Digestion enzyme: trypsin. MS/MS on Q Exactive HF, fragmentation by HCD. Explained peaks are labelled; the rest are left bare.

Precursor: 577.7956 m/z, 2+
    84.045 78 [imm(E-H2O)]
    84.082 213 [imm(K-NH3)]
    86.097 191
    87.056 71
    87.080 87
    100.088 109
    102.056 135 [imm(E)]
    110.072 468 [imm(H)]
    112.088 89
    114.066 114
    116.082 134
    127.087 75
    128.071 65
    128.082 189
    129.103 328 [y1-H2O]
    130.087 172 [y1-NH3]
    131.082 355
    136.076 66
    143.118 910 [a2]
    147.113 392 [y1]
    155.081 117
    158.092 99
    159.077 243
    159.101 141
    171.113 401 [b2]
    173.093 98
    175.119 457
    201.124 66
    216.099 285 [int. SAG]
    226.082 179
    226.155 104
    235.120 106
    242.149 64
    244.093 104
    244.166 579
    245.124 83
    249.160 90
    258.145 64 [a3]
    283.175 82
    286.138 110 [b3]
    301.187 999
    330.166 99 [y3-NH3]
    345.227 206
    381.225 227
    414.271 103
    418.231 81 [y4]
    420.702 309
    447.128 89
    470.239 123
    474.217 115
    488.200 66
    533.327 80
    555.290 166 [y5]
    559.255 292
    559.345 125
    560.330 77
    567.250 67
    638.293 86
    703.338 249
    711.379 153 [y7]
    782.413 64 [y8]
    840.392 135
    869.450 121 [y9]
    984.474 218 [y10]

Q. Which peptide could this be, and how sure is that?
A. AVDSAGVHAAEK
Certainty: very high

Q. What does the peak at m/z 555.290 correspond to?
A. Assignment for m/z 555.290: y5, i.e. the last 5 residues (HAAEK), charge 1+.

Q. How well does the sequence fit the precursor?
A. The calculated m/z comes out at 577.7937, for an error of +3.4 ppm.

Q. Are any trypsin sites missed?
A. Missed sites: 0.

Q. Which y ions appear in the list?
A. y1, y4, y5, y7, y8, y9 and y10.